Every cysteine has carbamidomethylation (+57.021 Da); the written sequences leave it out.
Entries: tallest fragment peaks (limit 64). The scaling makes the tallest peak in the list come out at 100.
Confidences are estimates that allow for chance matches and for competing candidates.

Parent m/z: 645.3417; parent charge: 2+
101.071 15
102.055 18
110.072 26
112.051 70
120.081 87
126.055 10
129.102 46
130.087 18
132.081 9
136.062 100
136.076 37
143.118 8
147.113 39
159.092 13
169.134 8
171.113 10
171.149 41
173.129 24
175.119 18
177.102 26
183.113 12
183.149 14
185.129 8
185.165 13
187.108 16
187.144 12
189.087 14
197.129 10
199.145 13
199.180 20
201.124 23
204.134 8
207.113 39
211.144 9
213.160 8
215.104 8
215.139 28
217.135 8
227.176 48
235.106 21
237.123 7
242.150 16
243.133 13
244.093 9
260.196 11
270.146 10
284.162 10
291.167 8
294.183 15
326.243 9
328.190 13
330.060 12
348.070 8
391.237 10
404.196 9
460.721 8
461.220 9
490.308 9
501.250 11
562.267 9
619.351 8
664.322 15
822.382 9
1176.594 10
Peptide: ISENNLEVMLK
Conf.: probable
Mods: none; Elemental formula: C55H96N14O19S; Monoisotopic mass: 1288.6697 Da; Matched intensity: 19%; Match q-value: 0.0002; Source protein: Transcription elongation factor SPT5 (SPT5, P27692); Species: Saccharomyces cerevisiae; Cleavage: one end was not made by the enzyme; Residues the ladder does not order: E3-L6
Annotated peaks: {"129.102": "y1-H2O", "147.113": "y1", "173.129": "a2", "201.124": "b2", "102.055": "imm E", "130.087": "y1-NH3", "183.113": "b2-H2O", "260.196": "y2", "391.237": "y3", "1176.594": "y10", "490.308": "y4", "619.351": "y5"}

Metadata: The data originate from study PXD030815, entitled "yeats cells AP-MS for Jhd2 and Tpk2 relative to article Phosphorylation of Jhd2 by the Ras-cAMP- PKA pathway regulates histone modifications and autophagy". organism=Saccharomyces cerevisiae. Conditions of this sample: material: affinity-purified protein complexes from cell lysate; medium: YPD rich medium; time: grown to OD600 1.0; extract: anti-FLAG or IgG bead affinity purification, on-bead trypsin digest. The peptides result from digestion with trypsin. MS/MS on Q Exactive HF, fragmentation by HCD.